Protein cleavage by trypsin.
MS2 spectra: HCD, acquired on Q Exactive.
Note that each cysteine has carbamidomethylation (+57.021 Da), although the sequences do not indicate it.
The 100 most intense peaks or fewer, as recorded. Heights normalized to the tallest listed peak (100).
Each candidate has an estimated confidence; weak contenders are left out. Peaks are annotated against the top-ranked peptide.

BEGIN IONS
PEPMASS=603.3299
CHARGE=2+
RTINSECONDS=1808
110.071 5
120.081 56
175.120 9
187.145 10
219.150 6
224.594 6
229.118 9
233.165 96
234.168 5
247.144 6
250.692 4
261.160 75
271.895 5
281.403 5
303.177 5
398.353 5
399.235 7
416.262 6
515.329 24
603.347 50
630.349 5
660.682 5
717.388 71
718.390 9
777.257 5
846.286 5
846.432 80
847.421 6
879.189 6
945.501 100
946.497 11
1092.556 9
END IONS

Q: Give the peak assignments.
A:
120.08	immonium F
175.12	y1
219.15	int(FV-28)
229.12	int(VE)
233.17	a2
234.17	a2+i
247.14	int(FV)
261.16	b2
303.18	y2
399.24	y3-17
416.26	y3
515.33	y4
717.39	y6
718.39	y6+i
846.43	y7
945.50	y8
946.50	y8+i

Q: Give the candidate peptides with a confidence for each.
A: LFVESDVIQR (99%)

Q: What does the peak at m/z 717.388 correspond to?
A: The ion observed at m/z 717.388 is y6. It represents the last 6 residues (SDVIQR), charge 1+.

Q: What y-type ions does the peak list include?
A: y1, y2, y3, y4, y6, y7 and y8.

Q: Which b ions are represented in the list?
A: b2.

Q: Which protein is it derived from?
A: Hexamerin (ANN_14362, A0ABQ8SW37), residues 112 to 121.